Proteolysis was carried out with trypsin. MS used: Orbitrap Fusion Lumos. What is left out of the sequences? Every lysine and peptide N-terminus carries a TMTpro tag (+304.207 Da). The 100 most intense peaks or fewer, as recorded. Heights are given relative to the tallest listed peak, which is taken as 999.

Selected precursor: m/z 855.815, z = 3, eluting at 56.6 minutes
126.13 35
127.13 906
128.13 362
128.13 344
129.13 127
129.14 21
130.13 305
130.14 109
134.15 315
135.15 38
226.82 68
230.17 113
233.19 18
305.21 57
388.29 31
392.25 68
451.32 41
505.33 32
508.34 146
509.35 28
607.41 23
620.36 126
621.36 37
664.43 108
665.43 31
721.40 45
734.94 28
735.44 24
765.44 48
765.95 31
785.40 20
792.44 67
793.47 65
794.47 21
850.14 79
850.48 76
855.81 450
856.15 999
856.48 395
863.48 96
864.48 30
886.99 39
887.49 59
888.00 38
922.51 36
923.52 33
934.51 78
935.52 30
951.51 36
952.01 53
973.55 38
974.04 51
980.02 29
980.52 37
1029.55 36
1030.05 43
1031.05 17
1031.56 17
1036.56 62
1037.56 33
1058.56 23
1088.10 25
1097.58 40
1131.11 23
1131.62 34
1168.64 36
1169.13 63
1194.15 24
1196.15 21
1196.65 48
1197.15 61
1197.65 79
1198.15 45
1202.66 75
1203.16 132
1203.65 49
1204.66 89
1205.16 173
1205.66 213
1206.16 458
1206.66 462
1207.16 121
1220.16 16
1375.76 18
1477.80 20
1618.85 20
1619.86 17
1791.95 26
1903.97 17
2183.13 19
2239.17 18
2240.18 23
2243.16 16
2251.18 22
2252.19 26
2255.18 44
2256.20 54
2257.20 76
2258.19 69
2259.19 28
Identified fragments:
451.32 y1+
508.34 y2+
607.41 y3+
664.43 y4+
793.47 y5+
922.51 y6+
1036.56 y7+
734.94 y8++
973.55 y13++
392.25 b1+
505.33 b2+
620.36 b3+
721.40 b4+
792.44 b5+
863.48 b6+
934.51 b7+
1097.58 b8+
765.44 b9++
886.99 b11++
951.51 b12++
980.02 b13++
1029.55 b14++
850.14 p-NH3+++
855.81 p+++
305.21 whole tag
126.13 reporter ion
127.13 reporter ion
128.13 reporter ion
128.13 reporter ion
129.13 reporter ion
129.14 reporter ion
130.13 reporter ion
130.14 reporter ion
134.15 reporter ion
135.15 reporter ion
509.35 y2+ isotope
621.36 b3+ isotope
665.43 y4+ isotope
735.44 y8++ isotope
765.95 b9++ isotope
794.47 y5+ isotope
850.48 p-NH3+++ isotope
856.15 p+++ isotope
856.48 p+++ 2nd isotope
864.48 b6+ isotope
887.49 b11++ isotope
888.00 b11++ 2nd isotope
923.52 y6+ isotope
935.52 b7+ isotope
952.01 b12++ isotope
974.04 y13++ isotope
980.52 b13++ isotope
1030.05 b14++ isotope
1037.56 y7+ isotope
Suggested sequence: SIDTAAAYKNEEGVGK
Posterior probability: 0.99
Share of listed intensity explained: 68%; Bonds covered: 15 of 15; Observed mass: 2564.423 Da